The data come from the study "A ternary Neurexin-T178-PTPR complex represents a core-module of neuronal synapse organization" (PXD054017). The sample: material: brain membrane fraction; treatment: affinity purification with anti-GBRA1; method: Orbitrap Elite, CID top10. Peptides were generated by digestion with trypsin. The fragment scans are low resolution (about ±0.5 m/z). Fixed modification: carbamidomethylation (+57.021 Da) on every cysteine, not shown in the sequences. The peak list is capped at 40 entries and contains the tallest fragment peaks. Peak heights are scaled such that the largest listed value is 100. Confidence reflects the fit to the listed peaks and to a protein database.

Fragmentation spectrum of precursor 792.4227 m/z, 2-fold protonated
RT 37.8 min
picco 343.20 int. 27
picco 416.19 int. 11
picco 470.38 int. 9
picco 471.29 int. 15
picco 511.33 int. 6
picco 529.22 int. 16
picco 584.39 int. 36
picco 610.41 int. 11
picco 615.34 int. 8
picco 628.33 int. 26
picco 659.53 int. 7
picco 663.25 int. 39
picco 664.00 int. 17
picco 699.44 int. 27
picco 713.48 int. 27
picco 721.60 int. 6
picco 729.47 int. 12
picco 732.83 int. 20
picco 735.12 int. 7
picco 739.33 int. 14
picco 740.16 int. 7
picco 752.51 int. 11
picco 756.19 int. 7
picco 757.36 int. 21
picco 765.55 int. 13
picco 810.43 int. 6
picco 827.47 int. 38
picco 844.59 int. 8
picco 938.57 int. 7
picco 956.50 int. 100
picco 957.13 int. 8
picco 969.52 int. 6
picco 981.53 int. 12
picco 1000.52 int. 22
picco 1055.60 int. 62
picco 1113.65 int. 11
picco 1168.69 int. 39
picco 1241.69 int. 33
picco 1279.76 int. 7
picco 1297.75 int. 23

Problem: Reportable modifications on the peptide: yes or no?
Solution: No.

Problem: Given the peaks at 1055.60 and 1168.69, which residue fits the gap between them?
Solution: Observed difference: 113.09. Matching residue: leucine or isoleucine (L/I). Residue mass: 113.08.

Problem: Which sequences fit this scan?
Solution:
#1 SAKELVEQDIQPAR (confidence 99%)

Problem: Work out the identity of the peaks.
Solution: 343.20 -> y3 | 471.29 -> y4 | 584.39 -> y5 | 699.44 -> y6 | 827.47 -> y7 | 956.50 -> y8 | 1055.60 -> y9 | 1168.69 -> y10 | 1297.75 -> y11 | 713.48 -> y12++ | 416.19 -> b4 | 529.22 -> b5 | 628.33 -> b6 | 757.36 -> b7 | 1000.52 -> b9 | 1113.65 -> b10 | 1241.69 -> b11 | 810.43 -> y7-NH3 | 938.57 -> y8-H2O | 1279.76 -> y11-H2O | 511.33 -> b5-H2O | 610.41 -> b6-H2O | 739.33 -> b7-H2O | 729.47 -> a7 | 740.16 -> b7-H2O iso1

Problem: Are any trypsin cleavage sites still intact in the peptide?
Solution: Yes; the enzyme missed 1, after K3.

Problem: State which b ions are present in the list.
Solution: b4, b5, b6, b7, b9, b10 and b11.

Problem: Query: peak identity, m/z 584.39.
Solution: It is y5 at m/z 584.39: the last 5 residues (IQPAR), charge 1+.